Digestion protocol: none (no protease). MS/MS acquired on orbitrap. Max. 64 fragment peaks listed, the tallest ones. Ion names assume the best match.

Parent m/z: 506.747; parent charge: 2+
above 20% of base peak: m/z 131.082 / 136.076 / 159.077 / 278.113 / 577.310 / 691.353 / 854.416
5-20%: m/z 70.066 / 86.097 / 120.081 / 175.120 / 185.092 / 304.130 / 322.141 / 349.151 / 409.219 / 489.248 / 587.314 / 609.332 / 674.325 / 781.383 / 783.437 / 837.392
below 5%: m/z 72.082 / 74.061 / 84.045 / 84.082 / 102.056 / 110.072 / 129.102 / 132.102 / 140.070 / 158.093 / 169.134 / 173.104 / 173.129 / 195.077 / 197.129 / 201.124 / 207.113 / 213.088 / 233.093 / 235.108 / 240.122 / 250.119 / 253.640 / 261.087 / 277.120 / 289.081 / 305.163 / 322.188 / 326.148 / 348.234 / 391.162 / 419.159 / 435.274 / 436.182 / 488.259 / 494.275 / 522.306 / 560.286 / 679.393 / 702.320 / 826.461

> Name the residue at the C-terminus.
Arginine [R].

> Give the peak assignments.
175.12 (y1+) | 322.19 (y2+) | 409.22 (y3+) | 253.64 (y4++) | 577.31 (y5+) | 691.35 (y6+) | 854.42 (y7+) | 159.08 (b2+) | 322.14 (b3+) | 436.18 (b4+) | 158.09 (y1-NH3+) | 305.16 (y2-NH3+) | 488.26 (y4-H2O+) | 489.25 (y4-NH3+) | 560.29 (y5-NH3+) | 674.33 (y6-NH3+) | 837.39 (y7-NH3+) | 304.13 (b3-H2O+) | 419.16 (b4-NH3+) | 131.08 (a2+) | 185.09 (int. PS) | 207.11 (int. AY-CO) | 235.11 (int. AY) | 250.12 (int. YN-CO) | 278.11 (int. YN) | 349.15 (int. AYN) | 70.07 (P immonium) | 120.08 (F immonium) | 136.08 (Y immonium)

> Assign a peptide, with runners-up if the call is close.
SAYNAPSFR
Probability correct: 99%

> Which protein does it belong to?
Protein DOP1B (DOP1B, Q9Y3R5), residues 1941 to 1949.